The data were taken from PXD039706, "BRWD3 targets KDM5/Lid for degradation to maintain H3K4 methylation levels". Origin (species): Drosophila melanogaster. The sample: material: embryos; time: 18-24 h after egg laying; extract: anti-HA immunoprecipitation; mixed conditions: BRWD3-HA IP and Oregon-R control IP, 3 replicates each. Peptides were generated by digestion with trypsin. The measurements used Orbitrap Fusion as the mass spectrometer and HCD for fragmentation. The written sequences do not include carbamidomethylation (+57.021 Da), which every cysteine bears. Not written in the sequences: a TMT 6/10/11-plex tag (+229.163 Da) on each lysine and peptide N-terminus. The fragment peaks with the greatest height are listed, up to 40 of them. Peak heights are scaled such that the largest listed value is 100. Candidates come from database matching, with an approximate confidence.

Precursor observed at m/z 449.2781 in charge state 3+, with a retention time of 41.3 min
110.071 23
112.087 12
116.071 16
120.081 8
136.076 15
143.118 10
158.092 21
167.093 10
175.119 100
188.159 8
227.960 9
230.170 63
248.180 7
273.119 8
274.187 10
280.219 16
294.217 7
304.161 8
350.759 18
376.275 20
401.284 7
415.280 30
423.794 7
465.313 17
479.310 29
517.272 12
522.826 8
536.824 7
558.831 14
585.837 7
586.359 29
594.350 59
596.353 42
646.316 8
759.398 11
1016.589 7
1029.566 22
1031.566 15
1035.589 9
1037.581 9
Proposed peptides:
1. KLEQVDR	0.99
PTMs: only the fixed ones
Calculated monoisotopic mass: 1344.8131 Da
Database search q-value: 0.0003
Source protein: Lipid scramblase CLPTM1L (Dmel\CG4332, Q9VYG3)
Residues: 382-388
Observed mass: 1344.812 Da
Stretches of unproven order: V5-D6
Matched peaks:
| m/z | ion |
|---|---|
| 112.09 | imm. R-NH3 |
| 158.09 | y1-NH3 |
| 175.12 | y1 |
| 230.17 | tag ion |
| 273.12 | y2-NH3 |
| 294.22 | b1 2+ |
| 350.76 | b2 2+ |
| 415.28 | b3 2+ |
| 479.31 | b4 2+ |
| 517.27 | y4 |
| 586.36 | b6 2+ |
| 646.32 | y5 |
| 759.40 | y6 |